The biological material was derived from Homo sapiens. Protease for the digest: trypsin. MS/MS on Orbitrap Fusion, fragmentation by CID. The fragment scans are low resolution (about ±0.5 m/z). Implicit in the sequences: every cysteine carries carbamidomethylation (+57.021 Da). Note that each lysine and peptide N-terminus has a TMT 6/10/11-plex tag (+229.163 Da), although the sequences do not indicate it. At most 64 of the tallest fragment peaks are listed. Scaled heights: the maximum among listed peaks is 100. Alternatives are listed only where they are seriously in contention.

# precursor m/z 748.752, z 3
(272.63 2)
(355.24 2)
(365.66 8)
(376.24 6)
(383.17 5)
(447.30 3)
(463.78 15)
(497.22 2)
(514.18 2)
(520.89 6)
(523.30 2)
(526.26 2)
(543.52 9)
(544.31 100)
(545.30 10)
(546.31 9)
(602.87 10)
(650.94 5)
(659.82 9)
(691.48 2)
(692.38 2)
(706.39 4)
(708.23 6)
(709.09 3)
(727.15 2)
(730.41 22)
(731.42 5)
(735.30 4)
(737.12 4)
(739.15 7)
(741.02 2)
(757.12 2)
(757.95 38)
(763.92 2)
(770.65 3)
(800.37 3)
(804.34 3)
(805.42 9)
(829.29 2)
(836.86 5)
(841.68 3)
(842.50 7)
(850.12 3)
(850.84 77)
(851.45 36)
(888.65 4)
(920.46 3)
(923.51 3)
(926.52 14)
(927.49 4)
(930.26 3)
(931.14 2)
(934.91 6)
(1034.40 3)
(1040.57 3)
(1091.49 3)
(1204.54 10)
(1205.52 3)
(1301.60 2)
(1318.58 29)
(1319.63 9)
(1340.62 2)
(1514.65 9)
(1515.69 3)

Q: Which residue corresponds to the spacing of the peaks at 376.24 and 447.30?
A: The match is alanine (A): gap 71.06, residue mass 71.04.

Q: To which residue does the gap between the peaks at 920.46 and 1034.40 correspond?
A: Taking the difference yields 113.94, in agreement with asparagine (N), residue mass 114.04.

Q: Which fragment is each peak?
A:
  376.24 y1 +K
  447.30 y2 +A
  544.31 y3 +P
  272.63 y3^2
  730.41 y4 +W
  365.66 y4^2
  926.52 y6 +PV
  463.78 y6^2
  1040.57 y7 +N
  520.89 y7^2
  706.39 b4
  805.42 b5 +V
  920.46 b6 +D
  1034.40 b7 +N
  1091.49 b8 +G
  1204.54 b9 +L
  602.87 b9^2
  1318.58 b10 +N
  659.82 b10^2
  708.23 b11^2 +P
  1514.65 b12 +V
  757.95 b12^2
  850.84 b13^2 +W
  934.91 b15^2 +PA
  526.26 y3-H2O
  1301.60 b10-NH3
  650.94 b10-H2O^2
  545.30 y3+i
  731.42 y4+i
  927.49 y6+i
  1205.52 b9+i
  1319.63 b10+i
  1515.69 b12+i

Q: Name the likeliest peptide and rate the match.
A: TEFVVDNGLNPVWPAK [99%]